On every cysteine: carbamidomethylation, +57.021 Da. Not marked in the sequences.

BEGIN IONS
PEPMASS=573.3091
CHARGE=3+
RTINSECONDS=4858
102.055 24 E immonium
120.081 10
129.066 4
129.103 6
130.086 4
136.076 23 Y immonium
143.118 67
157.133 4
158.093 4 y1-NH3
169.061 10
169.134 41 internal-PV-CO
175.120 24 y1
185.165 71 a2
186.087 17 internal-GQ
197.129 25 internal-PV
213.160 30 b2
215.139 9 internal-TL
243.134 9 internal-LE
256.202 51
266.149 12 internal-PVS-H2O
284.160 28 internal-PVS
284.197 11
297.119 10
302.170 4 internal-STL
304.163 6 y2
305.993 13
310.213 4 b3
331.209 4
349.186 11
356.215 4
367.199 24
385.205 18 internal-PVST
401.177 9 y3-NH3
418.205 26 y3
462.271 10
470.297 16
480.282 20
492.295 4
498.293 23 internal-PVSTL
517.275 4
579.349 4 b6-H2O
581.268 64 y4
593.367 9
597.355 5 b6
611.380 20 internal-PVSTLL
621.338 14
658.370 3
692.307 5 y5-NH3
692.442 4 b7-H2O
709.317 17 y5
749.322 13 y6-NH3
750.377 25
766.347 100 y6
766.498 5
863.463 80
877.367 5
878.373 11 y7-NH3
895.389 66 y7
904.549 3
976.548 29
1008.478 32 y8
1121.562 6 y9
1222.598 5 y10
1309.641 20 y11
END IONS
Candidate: VLPVSTLLEGQYNER - 99%
Formula: C76H124N20O25 | Error: +0.5 ppm | Backbone bonds with an ion: 13 of 14 | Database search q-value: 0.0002 | Organism: Clostridioides difficile | Observed mass: 1716.905 Da

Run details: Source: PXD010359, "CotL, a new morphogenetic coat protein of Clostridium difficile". The sample was taken from Clostridioides difficile 630. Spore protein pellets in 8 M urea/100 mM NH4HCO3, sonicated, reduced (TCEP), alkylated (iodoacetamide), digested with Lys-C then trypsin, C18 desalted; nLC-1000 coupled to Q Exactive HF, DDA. Conditions of this sample: strain: 630; material: spores; extract: total spore proteins, urea 8 M. Proteins were digested with trypsin. Acquisition: HCD on Q Exactive HF.